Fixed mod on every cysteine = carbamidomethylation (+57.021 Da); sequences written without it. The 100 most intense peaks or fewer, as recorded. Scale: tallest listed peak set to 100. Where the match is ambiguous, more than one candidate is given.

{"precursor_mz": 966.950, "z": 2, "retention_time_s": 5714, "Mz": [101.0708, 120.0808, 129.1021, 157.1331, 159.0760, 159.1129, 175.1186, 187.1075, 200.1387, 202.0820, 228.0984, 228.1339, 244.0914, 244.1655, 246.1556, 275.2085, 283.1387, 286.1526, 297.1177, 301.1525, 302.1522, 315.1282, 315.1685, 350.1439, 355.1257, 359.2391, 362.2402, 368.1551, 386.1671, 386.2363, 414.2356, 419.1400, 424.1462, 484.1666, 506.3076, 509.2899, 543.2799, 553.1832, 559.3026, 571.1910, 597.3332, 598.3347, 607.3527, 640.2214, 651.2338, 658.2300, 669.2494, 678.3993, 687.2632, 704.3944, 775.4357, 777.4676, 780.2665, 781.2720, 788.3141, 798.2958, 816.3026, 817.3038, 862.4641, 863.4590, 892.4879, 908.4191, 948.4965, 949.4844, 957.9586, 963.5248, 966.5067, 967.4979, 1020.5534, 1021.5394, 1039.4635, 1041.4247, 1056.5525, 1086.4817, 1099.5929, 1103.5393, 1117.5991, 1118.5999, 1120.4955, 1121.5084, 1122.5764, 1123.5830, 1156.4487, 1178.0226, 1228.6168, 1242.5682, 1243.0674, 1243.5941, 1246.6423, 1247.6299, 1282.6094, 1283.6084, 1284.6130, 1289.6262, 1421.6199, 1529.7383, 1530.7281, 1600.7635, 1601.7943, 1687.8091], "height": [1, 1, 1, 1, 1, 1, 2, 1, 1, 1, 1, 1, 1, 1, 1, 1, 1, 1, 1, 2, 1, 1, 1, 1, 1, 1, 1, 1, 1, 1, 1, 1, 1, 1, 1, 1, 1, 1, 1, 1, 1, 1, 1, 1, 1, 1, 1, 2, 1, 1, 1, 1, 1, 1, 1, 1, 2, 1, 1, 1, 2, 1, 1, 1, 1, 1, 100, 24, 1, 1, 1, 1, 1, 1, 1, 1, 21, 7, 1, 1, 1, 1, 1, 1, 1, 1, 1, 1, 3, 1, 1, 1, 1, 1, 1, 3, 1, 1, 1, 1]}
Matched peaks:
mz,ion
175.1186,y1 +R
246.1556,y2 +A
359.2391,y3 +L
506.3076,y4 +F
607.3527,y5 +T
678.3993,y6 +A
777.4676,y7 +V
892.4879,y8 +D
963.5248,y9 +A
1020.5534,y10 +G
1117.5991,y11 +P
559.3026,y11^2
1246.6423,y12 +E
1529.7383,y15 +N(-nh3)GE
1600.7635,y16 +A
1687.8091,y17 +S
159.0760,b2 +AS
687.2632,b8
816.3026,b9 +E
1041.4247,b12 +PGA
1156.4487,b13 +D
1099.5929,y11-H2O
1228.6168,y12-H2O
228.0984,b3-H2O
315.1282,b4-H2O
386.1671,b5-H2O
484.1666,b6-NH3
669.2494,b8-H2O
798.2958,b9-H2O
957.9586,precursor-H2O^2
244.0914,int GAD
355.1257,int AN(-nh3)GE
120.0808,immonium F
817.3038,b9 13C
1118.5999,y11 13C
Peptide: ASSSAN(-nh3)GEEPGADVATFLAR (prob. 75%)
Observed mass: 1931.885 Da

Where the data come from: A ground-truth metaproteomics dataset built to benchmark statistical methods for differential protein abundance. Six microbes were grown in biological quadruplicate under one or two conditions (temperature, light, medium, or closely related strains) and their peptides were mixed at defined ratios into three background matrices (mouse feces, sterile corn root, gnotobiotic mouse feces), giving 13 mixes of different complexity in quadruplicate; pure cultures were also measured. enzyme=trypsin. Instrument used: Orbitrap Exploris 480. Fragmentation used: HCD.